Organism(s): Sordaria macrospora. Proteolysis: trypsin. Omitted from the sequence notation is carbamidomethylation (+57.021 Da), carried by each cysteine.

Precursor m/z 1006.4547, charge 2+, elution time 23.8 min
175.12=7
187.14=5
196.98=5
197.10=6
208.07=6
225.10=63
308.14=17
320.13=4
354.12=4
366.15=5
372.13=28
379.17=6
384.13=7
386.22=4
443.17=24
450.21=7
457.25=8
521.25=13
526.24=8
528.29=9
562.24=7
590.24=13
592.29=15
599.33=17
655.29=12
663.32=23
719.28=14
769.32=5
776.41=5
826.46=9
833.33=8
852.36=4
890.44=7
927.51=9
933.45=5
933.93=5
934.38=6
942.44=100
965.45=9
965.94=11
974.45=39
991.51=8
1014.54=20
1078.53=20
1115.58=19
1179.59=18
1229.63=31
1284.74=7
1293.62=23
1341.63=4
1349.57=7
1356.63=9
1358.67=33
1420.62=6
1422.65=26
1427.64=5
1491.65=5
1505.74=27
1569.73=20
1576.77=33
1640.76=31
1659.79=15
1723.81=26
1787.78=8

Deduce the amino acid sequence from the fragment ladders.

Taking the precursor at m/z 1006.4547 with its charge of 2+, we get a neutral mass of 2010.895 Da.

y ladder, starting at 19.018 for water plus a proton, read from the C-terminus:
y1 175.12: +156.10 = R
y3 450.21: +275.09 = maybe M(+15.99) + Q; order not shown
y4 521.25: +71.04 = A
y5 592.29: +71.04 = A
y6 663.32: +71.03 = A
y7 776.41: +113.09 = L/I
y8 890.44: +114.03 = N
y10 1078.53: +188.09 = maybe S + T; order not shown
y11 1179.59: +101.06 = T
y12 1293.62: +114.03 = N
y13 1422.65: +129.03 = E
y14 1569.73: +147.08 = F
y15 1640.76: +71.03 = A
y16 1787.78: +147.02 = M(+15.99)
MH+ - last y ion: 224.12 = a gap, not read here

b ions: N-terminus first, starting mass one proton (1.007):
b2 225.10: +224.09 = maybe H + S; order not shown
b3 372.13: +147.03 = M(+15.99)
b4 443.17: +71.04 = A
b5 590.24: +147.07 = F
b6 719.28: +129.04 = E
b7 833.33: +114.05 = N
b8 934.38: +101.05 = T
b? 1420.62: +486.24 = a gap, not read here
b? 1491.65: +71.03 = A

What the steps support is [224.09]M[Oxidation]AFENT[188.09]NLAAA[275.09]R; they leave the rest open. I and L are not distinguished.

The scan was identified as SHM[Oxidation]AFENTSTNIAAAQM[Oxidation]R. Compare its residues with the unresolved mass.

224.09: SH, 224.091 by calculation
188.09: ST, 188.080 by calculation
275.09: QM[Oxidation], 275.094 by calculation
Peptide mass: 2010.889 Da (calculated).

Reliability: near certain, 99%
Ion assignments: 175.12: y1+, 450.21: y3+, 521.25: y4+, 592.29: y5+, 663.32: y6+, 776.41: y7+, 890.44: y8+, 991.51: y9+, 1078.53: y10+, 1179.59: y11+, 1293.62: y12+, 1422.65: y13+, 1569.73: y14+, 1640.76: y15+, 1787.78: y16+, 225.10: b2+, 372.13: b3+, 443.17: b4+, 590.24: b5+, 719.28: b6+, 833.33: b7+, 934.38: b8+, 1349.57: b12+, 1420.62: b13+, 1491.65: b14+, 386.22: y3-CH4SO+, 457.25: y4-CH4SO+, 528.29: y5-CH4SO+, 599.33: y6-CH4SO+, 826.46: y8-CH4SO+, 974.45: y9-NH3+, 1014.54: y10-CH4SO+, 1115.58: y11-CH4SO+, 1229.63: y12-CH4SO+, 1358.67: y13-CH4SO+, 1505.74: y14-CH4SO+, 1576.77: y15-CH4SO+, 1723.81: y16-CH4SO+, 308.14: b3-CH4SO+, 354.12: b3-H2O+, 379.17: b4-CH4SO+, 526.24: b5-CH4SO+, 655.29: b6-CH4SO+, 197.10: a2+, 562.24: a5+, 366.15: M[Oxidation]AF internal